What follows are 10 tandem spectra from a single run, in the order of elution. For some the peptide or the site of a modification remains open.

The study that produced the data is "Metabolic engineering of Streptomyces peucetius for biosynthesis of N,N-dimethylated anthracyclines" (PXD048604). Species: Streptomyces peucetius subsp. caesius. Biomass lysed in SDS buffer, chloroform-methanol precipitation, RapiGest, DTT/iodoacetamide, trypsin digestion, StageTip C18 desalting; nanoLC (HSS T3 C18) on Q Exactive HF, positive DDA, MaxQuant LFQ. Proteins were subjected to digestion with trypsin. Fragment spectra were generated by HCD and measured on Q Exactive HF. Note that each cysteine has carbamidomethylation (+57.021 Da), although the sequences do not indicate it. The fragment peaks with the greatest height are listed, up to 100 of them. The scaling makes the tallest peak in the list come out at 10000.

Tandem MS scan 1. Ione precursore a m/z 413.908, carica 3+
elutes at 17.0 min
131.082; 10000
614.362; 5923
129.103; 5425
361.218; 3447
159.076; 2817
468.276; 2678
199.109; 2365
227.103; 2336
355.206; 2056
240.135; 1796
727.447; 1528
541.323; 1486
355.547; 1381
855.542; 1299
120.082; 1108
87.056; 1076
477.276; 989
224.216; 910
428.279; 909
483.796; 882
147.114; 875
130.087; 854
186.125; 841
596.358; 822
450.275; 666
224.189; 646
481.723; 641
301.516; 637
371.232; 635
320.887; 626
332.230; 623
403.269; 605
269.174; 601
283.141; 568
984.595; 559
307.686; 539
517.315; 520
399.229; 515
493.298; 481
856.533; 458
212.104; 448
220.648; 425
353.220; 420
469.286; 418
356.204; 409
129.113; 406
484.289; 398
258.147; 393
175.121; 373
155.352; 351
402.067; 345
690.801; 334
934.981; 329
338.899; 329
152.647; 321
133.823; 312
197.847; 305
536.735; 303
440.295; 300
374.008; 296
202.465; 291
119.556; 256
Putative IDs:
1. SAPEKIPNAGKK [99%]
Mods: none; Elemental formula: C54H94N16O17; Theoretical neutral mass: 1238.6983 Da; Matched intensity: 70%
Fragment ions: imm(N) = 87.056, y1-H2O = 129.103, y1-NH3 = 130.087, a2 = 131.082, y1 = 147.114, b2 = 159.076, GK internal = 186.125, PE-CO internal = 199.109, PN internal = 212.104, PE internal = 227.103, EK-H2O internal = 240.135, EK internal = 258.147, PNA internal = 283.141, y6²⁺ = 307.686, y3 = 332.230, EKI-H2O internal = 353.220, y10³⁺ = 361.218, EKI internal = 371.232, y4 = 403.269, y8²⁺ = 428.279, y9-H2O²⁺ = 483.796, y9-NH3²⁺ = 484.289, y5 = 517.315, y10²⁺ = 541.323, y6 = 614.362, y7 = 727.447, y8 = 855.542, y9 = 984.595

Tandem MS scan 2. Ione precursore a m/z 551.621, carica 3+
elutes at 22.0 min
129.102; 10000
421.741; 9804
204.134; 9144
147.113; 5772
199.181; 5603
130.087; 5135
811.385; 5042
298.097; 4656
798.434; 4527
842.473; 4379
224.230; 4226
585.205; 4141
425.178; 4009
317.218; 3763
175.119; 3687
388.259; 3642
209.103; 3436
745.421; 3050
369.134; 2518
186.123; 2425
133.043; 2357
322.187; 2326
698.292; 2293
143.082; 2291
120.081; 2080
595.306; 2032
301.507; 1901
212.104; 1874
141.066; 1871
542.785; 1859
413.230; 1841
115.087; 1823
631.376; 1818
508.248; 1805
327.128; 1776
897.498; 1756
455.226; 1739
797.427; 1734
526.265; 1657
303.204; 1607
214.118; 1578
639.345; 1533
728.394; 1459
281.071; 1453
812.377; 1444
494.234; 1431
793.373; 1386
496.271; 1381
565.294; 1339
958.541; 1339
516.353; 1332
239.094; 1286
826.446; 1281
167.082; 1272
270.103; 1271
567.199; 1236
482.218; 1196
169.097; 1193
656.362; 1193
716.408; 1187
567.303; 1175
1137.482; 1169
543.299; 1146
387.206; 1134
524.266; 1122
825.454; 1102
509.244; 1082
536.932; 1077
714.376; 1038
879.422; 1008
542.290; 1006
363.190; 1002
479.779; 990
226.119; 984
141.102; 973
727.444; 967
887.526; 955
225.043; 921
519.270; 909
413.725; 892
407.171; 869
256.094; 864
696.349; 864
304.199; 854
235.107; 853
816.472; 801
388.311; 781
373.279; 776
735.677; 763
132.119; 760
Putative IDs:
1. ILCHATDPNDKAIGK [99%]
Mods: only the fixed ones; Elemental formula: C70H117N21O23S; Theoretical neutral mass: 1651.8352 Da; Matched intensity: 53%
Fragment ions: y1-H2O = 129.102, y1-NH3 = 130.087, imm(C(cam)) = 133.043, y1 = 147.113, y2-H2O = 186.123, a2 = 199.181, y2 = 204.134, y3 = 317.218, DPN internal = 327.128, CHA internal = 369.134, b3 = 387.206, y4 = 388.259, y8-NH3²⁺ = 413.230, y8²⁺ = 421.741, HATD internal = 425.178, PNDK internal = 455.226, LCHA internal = 482.218, a4 = 496.271, y5 = 516.353, b4 = 524.266, PNDKA internal = 526.265, y11²⁺ = 565.294, a5 = 567.303, b5 = 595.306, y6 = 631.376, PNDKAI internal = 639.345, b6 = 696.349, y7-NH3 = 728.394, y7 = 745.421, b7-H2O = 793.373, b7 = 811.385, y8-NH3 = 825.454, y8 = 842.473

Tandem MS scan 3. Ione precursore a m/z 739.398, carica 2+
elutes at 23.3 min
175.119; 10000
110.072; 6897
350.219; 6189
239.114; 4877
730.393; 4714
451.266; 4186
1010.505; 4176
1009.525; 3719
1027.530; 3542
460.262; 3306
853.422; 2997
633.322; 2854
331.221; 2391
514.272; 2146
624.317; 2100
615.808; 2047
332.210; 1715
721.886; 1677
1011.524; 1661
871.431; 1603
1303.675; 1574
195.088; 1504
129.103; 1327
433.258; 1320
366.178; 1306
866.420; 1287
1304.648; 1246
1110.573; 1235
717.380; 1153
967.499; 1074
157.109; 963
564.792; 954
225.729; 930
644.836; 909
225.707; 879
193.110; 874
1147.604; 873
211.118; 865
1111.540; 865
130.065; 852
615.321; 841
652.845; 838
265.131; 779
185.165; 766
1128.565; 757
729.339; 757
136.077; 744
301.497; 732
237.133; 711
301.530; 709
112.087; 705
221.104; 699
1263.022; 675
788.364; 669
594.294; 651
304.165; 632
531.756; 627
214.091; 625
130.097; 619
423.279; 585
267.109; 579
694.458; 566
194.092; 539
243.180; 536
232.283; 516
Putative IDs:
1. LVHTPLAGGGDERR [90%]
Mods: none; Elemental formula: C62H104N22O20; Theoretical neutral mass: 1476.7797 Da; Matched intensity: 66%
Fragment ions: imm(H) = 110.072, imm(R-NH3) = 112.087, y1-H2O = 157.109, y1 = 175.119, a2 = 185.165, HT-CO internal = 211.118, HT-H2O internal = 221.104, VH internal = 237.133, HT internal = 239.114, y2 = 331.221, b3-H2O = 332.210, b3 = 350.219, b4-H2O = 433.258, b4 = 451.266, y3 = 460.262, y10²⁺ = 514.272, y11²⁺ = 564.792, y12-H2O²⁺ = 624.317, y12²⁺ = 633.322, precursor-H2O²⁺ = 730.393, y10-H2O = 1009.525, y10-NH3 = 1010.505, y10 = 1027.530, y11-H2O = 1110.573, y11-NH3 = 1111.540, b13 = 1303.675

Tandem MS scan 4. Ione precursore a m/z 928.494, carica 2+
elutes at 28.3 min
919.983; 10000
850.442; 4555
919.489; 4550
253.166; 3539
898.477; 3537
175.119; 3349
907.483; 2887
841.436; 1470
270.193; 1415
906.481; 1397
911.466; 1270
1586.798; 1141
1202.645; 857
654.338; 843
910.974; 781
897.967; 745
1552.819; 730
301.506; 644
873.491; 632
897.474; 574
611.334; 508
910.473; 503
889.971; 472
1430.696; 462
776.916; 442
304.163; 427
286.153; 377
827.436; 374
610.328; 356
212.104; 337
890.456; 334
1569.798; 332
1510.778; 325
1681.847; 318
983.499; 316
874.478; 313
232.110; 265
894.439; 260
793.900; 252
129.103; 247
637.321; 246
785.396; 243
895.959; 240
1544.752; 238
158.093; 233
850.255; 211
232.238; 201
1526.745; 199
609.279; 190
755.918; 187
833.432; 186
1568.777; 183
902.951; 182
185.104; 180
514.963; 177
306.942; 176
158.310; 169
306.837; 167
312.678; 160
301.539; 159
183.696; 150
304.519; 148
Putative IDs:
1. IRPYTLEVTEGHRER [90%]
Mods: none; Elemental formula: C80H130N26O25; Theoretical neutral mass: 1854.9700 Da; Matched intensity: 56%
Fragment ions: y1-NH3 = 158.093, y1 = 175.119, b2-NH3 = 253.166, b2 = 270.193, y2-H2O = 286.153, y2 = 304.163, y5-NH3 = 637.321, y5 = 654.338, b13²⁺ = 776.916, y13-NH3²⁺ = 785.396, y13²⁺ = 793.900, b14²⁺ = 841.436, b7 = 873.491, precursor-H2O²⁺ = 919.489, precursor-NH3²⁺ = 919.983, y8 = 983.499, b10 = 1202.645, b13 = 1552.819, y13-H2O = 1568.777, y13 = 1586.798, b14 = 1681.847

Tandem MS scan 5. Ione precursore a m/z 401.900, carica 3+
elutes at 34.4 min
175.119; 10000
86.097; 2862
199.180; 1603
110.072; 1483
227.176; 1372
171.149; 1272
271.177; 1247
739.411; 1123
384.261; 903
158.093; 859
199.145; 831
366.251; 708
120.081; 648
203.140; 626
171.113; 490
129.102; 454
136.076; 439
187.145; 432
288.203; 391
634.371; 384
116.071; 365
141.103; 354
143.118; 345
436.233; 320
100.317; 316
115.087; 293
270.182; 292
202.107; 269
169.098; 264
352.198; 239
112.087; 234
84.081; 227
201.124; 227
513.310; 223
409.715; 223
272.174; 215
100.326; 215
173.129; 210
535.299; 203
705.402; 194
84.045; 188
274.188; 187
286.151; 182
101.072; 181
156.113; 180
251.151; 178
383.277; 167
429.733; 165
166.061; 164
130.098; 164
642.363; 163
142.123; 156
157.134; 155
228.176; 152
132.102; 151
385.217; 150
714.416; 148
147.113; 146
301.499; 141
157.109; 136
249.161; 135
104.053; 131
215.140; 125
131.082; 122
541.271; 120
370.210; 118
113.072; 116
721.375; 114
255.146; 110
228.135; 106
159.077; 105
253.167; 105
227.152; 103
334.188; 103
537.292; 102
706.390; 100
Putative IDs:
1. ITLHPEGLAPR [50%]
2. LTLHPEGLAPR [50%]
Mass alone cannot separate the I and L versions.
Fragment ions (top candidate): imm(E-H2O) = 84.045, imm(L/I) = 86.097, imm(H) = 110.072, imm(R-NH3) = 112.087, AP-CO internal = 141.103, GL-CO internal = 143.118, y1-H2O = 157.109, y1-NH3 = 158.093, AP internal = 169.098, GL internal = 171.113, y1 = 175.119, a2 = 187.145, b2 = 215.140, LH internal = 251.151, y2-NH3 = 255.146, y2 = 272.174, TLH-H2O internal = 334.188, TLH internal = 352.198, y7²⁺ = 370.210, y8-H2O²⁺ = 429.733, y5 = 513.310, y10-NH3²⁺ = 537.292, y6 = 642.363, y7 = 739.411

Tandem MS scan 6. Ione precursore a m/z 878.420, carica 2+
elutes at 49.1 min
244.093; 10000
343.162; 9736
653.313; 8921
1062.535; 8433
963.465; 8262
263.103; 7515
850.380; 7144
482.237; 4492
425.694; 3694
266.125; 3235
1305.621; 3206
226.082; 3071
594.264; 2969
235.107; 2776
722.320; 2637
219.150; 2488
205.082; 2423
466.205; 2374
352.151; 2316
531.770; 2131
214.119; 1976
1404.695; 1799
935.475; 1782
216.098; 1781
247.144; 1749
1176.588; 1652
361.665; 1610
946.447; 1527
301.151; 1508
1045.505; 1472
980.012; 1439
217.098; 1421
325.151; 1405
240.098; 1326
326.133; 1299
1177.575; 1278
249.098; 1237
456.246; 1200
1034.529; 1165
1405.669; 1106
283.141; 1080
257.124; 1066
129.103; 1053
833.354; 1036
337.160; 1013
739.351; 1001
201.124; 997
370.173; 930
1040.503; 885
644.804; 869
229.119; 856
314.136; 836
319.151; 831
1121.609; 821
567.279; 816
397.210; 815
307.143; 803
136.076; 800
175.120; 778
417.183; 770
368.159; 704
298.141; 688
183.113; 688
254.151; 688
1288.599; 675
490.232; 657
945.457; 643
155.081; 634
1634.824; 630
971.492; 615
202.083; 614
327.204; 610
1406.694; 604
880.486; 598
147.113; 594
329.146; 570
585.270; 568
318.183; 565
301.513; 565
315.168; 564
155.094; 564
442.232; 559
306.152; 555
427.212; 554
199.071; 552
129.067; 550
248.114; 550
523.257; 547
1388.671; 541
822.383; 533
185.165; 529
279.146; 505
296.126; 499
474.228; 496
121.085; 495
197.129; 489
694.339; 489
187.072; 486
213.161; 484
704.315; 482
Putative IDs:
1. HQAEQQQLVNEVFDA [99%]
Mods: none; Elemental formula: C75H114N22O27; Theoretical neutral mass: 1754.8224 Da; Matched intensity: 78%
Fragment ions: LV-CO internal = 185.165, y2-H2O = 187.072, EV-CO internal = 201.124, y2 = 205.082, LV internal = 213.161, VN internal = 214.119, NE-CO internal = 216.098, VF-CO internal = 219.150, NE-H2O internal = 226.082, EV internal = 229.119, FD-CO internal = 235.107, NE internal = 244.093, VF internal = 247.144, b2-H2O = 248.114, b2-NH3 = 249.098, QQ internal = 257.124, FD internal = 263.103, b2 = 266.125, b3-H2O = 319.151, VNE-H2O internal = 325.151, LVN internal = 327.204, QAE internal = 329.146, b3 = 337.160, VNE internal = 343.162, y3 = 352.151, b7-NH3²⁺ = 417.183, b7²⁺ = 425.694, VNEV internal = 442.232, LVNE internal = 456.246, b4 = 466.205, b8²⁺ = 482.237, NEVF internal = 490.232, b9-NH3²⁺ = 523.257, b9²⁺ = 531.770, b5 = 594.264, b11-NH3²⁺ = 644.804, b11²⁺ = 653.313, b12-NH3²⁺ = 694.339, b6-H2O = 704.315, b6 = 722.320, a7 = 822.383, b7-NH3 = 833.354, b7 = 850.380, a8 = 935.475, b8-H2O = 945.457, b8-NH3 = 946.447, b8 = 963.465, b9-NH3 = 1045.505, b9 = 1062.535, b10 = 1176.588, b11-NH3 = 1288.599, b11 = 1305.621, b12 = 1404.695

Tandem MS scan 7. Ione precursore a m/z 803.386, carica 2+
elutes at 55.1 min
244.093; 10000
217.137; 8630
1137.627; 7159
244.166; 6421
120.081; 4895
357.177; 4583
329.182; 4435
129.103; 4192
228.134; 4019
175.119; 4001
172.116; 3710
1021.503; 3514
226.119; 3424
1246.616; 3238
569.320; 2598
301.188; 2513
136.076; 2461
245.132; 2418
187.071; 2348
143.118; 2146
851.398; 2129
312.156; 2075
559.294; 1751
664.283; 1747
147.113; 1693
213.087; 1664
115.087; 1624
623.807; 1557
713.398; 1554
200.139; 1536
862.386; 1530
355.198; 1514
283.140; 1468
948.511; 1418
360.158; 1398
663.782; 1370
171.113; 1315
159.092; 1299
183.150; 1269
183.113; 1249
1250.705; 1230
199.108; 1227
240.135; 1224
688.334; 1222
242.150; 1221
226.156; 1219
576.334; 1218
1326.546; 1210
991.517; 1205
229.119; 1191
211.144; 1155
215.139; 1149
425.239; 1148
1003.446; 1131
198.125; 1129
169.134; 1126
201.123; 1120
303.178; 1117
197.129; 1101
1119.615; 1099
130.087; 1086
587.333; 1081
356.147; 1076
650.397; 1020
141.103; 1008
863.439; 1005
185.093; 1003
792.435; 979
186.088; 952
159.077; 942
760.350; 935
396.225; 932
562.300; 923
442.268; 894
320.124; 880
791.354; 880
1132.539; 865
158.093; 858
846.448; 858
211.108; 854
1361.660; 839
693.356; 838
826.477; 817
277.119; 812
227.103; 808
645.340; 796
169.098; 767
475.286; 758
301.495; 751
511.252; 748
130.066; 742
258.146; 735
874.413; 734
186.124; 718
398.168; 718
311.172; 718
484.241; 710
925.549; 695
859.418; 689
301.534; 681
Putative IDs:
1. MLDPQGLYEWEPK [99%]
Mods: none; Elemental formula: C74H108N16O22S; Theoretical neutral mass: 1604.7545 Da; Matched intensity: 29%
Fragment ions: y1-H2O = 129.103, y1-NH3 = 130.087, imm(Y) = 136.076, y1 = 147.113, imm(W) = 159.092, a2 = 217.137, y2-H2O = 226.156, y2 = 244.166, b2 = 245.132, PQG internal = 283.140, y3-H2O = 355.198, b3 = 360.158, PQGL internal = 396.225, DPQG internal = 398.168, y8²⁺ = 511.252, y4 = 559.294, y10²⁺ = 623.807, y5 = 688.334, y6 = 851.398, y8 = 1021.503, y9-NH3 = 1132.539, y10 = 1246.616, y11 = 1361.660
Likely interfering peptide: DAGLLPDVLHTSLQK, charge 2, m/z 803.95; its peaks: b2 = 187.071, b3 = 244.093, b4 = 357.177, y4 = 475.286, y5 = 576.334, y6 = 713.398, y7 = 826.477, y8 = 925.549, y10 = 1137.627

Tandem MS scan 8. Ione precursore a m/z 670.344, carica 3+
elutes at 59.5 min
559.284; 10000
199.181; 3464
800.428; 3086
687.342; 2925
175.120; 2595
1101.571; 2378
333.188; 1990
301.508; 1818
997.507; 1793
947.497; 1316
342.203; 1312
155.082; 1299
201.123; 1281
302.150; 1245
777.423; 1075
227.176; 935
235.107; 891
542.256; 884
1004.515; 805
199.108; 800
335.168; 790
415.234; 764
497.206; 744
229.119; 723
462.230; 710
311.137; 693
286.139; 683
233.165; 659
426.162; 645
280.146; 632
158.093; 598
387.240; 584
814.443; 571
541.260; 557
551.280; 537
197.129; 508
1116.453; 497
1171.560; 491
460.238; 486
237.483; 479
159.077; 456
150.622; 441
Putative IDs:
1. LLDFYAANPGFIQPESAR [99%]
Mods: none; Elemental formula: C93H137N23O27; Theoretical neutral mass: 2008.0054 Da; Matched intensity: 77%
Fragment ions: PG internal = 155.082, y1-NH3 = 158.093, SA internal = 159.077, y1 = 175.120, a2 = 199.181, LD-CO internal = 201.123, b2 = 227.176, LD internal = 229.119, YA internal = 235.107, y5²⁺ = 280.146, PGF internal = 302.150, FY internal = 311.137, y3 = 333.188, y6-H2O²⁺ = 335.168, b3 = 342.203, PGFI internal = 415.234, y4 = 462.230, DFYA internal = 497.206, y5-NH3 = 542.256, y5 = 559.284, y6 = 687.342, y7 = 800.428, y8 = 947.497, y9 = 1004.515, y10 = 1101.571

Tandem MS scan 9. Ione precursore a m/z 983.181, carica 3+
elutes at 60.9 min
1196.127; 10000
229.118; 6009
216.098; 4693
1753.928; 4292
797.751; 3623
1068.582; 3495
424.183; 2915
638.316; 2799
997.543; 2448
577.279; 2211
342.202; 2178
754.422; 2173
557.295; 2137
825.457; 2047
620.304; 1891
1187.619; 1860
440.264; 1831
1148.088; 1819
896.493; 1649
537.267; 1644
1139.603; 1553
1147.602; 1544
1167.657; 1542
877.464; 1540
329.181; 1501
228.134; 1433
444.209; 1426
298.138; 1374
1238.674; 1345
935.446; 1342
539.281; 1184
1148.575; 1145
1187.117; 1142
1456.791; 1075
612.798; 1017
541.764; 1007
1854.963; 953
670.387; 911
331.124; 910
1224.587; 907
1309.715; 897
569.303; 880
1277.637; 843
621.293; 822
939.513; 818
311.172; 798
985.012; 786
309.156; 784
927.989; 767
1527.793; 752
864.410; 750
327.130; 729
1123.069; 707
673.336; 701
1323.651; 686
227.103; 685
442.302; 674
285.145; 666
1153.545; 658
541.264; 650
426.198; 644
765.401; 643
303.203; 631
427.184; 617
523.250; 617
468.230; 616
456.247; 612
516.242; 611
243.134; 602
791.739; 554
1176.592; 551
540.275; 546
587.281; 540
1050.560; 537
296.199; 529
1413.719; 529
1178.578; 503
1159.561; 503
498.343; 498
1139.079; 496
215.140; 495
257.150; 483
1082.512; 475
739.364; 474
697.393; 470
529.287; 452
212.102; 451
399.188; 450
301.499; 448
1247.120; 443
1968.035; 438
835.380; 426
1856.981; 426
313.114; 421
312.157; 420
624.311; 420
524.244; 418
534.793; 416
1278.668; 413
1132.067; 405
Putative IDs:
1. DLINTPPNDLTPEAFAAVATAAGKEHGVK [99%]
Mods: none; Elemental formula: C130H207N35O43; Theoretical neutral mass: 2946.5087 Da; Matched intensity: 67%
Fragment ions: PN internal = 212.102, LT internal = 215.140, NT internal = 216.098, PE internal = 227.103, IN internal = 228.134, b2 = 229.118, PEA internal = 298.138, y3 = 303.203, PPN internal = 309.156, INT-H2O internal = 311.172, PND internal = 327.130, INT internal = 329.181, b3 = 342.202, TPEA internal = 399.188, PPND internal = 424.183, y4 = 440.264, NDLT internal = 444.209, b4 = 456.247, PEAFA internal = 516.242, y11²⁺ = 534.793, PPNDL internal = 537.267, b5-H2O = 539.281, b5-NH3 = 540.275, PNDLT internal = 541.264, b5 = 557.295, y5 = 569.303, PEAFAA internal = 587.281, PPNDLT internal = 638.316, y6 = 697.393, y7 = 754.422, y8 = 825.457, y18²⁺ = 877.464, y9 = 896.493, y19²⁺ = 927.989, y10 = 997.543, y11-H2O = 1050.560, y11 = 1068.582, y23-NH3²⁺ = 1139.079, y23²⁺ = 1147.602, y12 = 1167.657, b11-H2O = 1176.592, y24-H2O²⁺ = 1187.117, y24-NH3²⁺ = 1187.619, y24²⁺ = 1196.127, y13 = 1238.674, y14 = 1309.715, y15 = 1456.791, y18 = 1753.928, y19 = 1854.963, y20 = 1968.035

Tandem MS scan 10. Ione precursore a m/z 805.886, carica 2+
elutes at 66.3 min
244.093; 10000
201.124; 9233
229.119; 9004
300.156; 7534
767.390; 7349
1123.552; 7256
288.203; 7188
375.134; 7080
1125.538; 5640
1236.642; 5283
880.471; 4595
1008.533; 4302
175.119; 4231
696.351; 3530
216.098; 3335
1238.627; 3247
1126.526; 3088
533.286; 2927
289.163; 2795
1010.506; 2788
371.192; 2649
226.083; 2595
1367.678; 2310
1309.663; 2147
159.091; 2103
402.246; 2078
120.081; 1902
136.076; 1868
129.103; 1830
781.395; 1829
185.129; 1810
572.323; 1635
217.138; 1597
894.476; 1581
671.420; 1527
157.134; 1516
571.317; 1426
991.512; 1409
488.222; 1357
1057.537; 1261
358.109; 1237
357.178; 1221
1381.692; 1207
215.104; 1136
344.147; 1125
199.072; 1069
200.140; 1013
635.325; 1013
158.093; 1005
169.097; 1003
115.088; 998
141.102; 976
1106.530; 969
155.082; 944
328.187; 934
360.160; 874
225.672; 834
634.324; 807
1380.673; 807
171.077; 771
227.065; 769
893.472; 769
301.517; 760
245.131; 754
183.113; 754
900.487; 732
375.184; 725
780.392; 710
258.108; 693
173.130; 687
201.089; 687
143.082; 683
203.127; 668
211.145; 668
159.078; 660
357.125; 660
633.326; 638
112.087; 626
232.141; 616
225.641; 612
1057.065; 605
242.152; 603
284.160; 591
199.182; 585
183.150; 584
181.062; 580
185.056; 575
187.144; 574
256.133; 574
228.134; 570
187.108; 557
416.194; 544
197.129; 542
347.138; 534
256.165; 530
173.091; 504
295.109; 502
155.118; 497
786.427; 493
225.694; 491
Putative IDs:
1. NEMLDQLAYMLGGR [99%]
Mods: none; Elemental formula: C68H111N19O22S2; Theoretical neutral mass: 1609.7592 Da; Matched intensity: 57%
Fragment ions: imm(R-NH3) = 112.087, imm(Y) = 136.076, LA-CO internal = 157.134, y1-NH3 = 158.093, y1 = 175.119, LA internal = 185.129, LD-CO internal = 201.124, a2 = 216.098, ML-CO internal = 217.138, b2-H2O = 226.083, b2-NH3 = 227.065, LGG internal = 228.134, LD internal = 229.119, y2 = 232.141, QL internal = 242.152, b2 = 244.093, ML internal = 245.131, y3 = 289.163, YM internal = 295.109, a3 = 347.138, b3-H2O = 357.125, LDQ internal = 357.178, b3-NH3 = 358.109, MLD internal = 360.160, b3 = 375.134, y4 = 402.246, b4 = 488.222, y5 = 533.286, y6 = 696.351, y7 = 767.390, y8 = 880.471, y9-NH3 = 991.512, y9 = 1008.533, y10-NH3 = 1106.530, y10 = 1123.552, y11 = 1236.642, y12 = 1367.678